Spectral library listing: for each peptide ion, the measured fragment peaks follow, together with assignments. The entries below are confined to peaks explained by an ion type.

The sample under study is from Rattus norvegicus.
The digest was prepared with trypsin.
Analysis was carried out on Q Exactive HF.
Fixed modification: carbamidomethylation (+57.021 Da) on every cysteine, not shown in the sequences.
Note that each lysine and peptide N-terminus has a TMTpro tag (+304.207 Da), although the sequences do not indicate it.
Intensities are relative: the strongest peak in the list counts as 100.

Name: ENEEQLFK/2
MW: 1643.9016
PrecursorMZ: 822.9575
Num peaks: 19
120.08 3 imm. F
305.21 11 tag ion
434.26 9 b1
451.32 34 y1
548.30 5 b2
598.39 17 y2
677.34 9 b3
711.47 11 y3
806.38 15 b4
814.45 11 precursor-NH3^2
839.53 7 y4
906.45 5 a5
934.44 25 b5
968.57 5 y5
1019.53 4 a6
1047.53 22 b6
1194.60 15 b7
1211.66 6 y7
1644.91 100 precursor
Conf.: 99%

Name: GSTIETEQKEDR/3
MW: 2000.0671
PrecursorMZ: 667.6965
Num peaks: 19
112.09 9 imm. R-NH3
175.12 100 y1
290.15 34 y2
305.21 13 tag ion
550.32 31 b3
663.40 31 b4
792.44 41 b5
893.49 11 b6
913.98 45 b11^2
979.55 29 y5
1022.53 21 b7
1108.59 16 y6
1150.59 9 b8
1209.64 62 y7
1338.68 38 y8
1451.77 22 y9
1552.82 23 y10
1639.84 19 y11
1711.94 20 b10
Conf.: 99%

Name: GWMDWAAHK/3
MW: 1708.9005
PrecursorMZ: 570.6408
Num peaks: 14
110.07 62 imm. H
159.09 65 imm. W
181.11 3 internal AH-CO
209.10 7 internal AH
258.12 3 internal WA
305.21 17 tag ion
330.21 3 y3^2
362.24 13 b1
451.32 82 y1
520.32 3 a2
548.31 11 b2
588.38 100 y2
659.42 8 y3
794.38 12 b4
Conf.: 99%

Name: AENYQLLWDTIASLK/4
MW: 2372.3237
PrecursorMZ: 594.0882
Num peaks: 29
136.08 72 imm. Y
159.09 21 imm. W
173.13 9 internal SL-CO
201.12 3 internal SL
292.13 5 internal YQ
300.17 3 internal LW
302.11 8 internal WD
305.21 9 tag ion
348.26 13 a1
376.25 16 b1
385.15 8 internal WDT-H2O
403.16 7 internal WDT
415.20 4 internal LWD
451.32 100 y1
505.29 16 b2
564.40 21 y2
591.34 5 a3
619.34 64 b3
651.44 32 y3
704.46 6 y4-H2O
722.47 31 y4
754.40 10 a4
782.40 31 b4
893.43 7 b5-NH3
910.46 42 b5
1023.54 32 b6
1119.60 4 b7-NH3
1136.63 21 b7
1322.70 6 b8
Conf.: 99%